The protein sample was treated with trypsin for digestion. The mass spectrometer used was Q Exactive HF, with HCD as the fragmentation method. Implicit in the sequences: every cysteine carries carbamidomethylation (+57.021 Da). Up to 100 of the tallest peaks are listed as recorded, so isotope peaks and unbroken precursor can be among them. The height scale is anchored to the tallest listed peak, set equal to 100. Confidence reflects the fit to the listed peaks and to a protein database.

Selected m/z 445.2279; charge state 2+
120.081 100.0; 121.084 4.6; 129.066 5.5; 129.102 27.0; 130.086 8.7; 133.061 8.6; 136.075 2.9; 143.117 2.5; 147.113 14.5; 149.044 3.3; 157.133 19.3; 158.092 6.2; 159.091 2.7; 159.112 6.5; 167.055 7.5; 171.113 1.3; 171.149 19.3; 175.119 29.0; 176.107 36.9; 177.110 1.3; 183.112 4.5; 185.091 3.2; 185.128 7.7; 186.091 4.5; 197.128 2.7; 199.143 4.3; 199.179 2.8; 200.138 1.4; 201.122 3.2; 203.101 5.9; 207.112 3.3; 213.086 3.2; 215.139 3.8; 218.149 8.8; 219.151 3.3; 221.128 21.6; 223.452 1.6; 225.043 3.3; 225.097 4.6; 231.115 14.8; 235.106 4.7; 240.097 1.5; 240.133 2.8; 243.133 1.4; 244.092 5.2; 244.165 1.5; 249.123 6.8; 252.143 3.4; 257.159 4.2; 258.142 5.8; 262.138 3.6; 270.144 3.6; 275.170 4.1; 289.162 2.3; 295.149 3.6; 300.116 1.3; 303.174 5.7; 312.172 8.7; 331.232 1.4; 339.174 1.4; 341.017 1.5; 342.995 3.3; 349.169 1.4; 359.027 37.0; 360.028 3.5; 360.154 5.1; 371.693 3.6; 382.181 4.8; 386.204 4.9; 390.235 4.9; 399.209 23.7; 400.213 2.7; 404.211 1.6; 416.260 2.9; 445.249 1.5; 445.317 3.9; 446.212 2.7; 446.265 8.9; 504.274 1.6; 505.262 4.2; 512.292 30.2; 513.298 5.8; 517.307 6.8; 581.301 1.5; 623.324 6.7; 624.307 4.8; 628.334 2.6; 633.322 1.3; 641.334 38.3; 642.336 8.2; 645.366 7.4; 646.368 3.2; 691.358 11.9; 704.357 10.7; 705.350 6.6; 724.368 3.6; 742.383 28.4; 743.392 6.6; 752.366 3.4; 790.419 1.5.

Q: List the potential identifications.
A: FTEISHR
Probability: 0.99
Lower-ranked matches: -

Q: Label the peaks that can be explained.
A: 120.08 (imm(F)); 121.08 (imm(F) isotope); 158.09 (y1-NH3); 175.12 (y1); 183.11 (internal-IS-H2O); 201.12 (internal-IS); 215.14 (internal-EI-CO); 221.13 (a2); 225.10 (internal-SH); 231.12 (b2-H2O); 243.13 (internal-EI); 249.12 (b2); 295.15 (y2-NH3); 349.17 (b6-H2O 2+); 360.15 (b3-H2O); 371.69 (y6 2+); 382.18 (y3-NH3); 399.21 (y3); 400.21 (y3 isotope); 512.29 (y4); 513.30 (y4 isotope); 623.32 (y5-H2O); 624.31 (y5-NH3); 641.33 (y5); 642.34 (y5 isotope); 724.37 (y6-H2O); 742.38 (y6); 743.39 (y6 isotope)

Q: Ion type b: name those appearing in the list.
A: b2.

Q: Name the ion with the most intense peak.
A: Identity of m/z 120.081: imm(F) - the immonium ion of phenylalanine.

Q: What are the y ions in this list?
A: y1, y3, y4, y5 and y6.

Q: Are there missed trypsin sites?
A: No.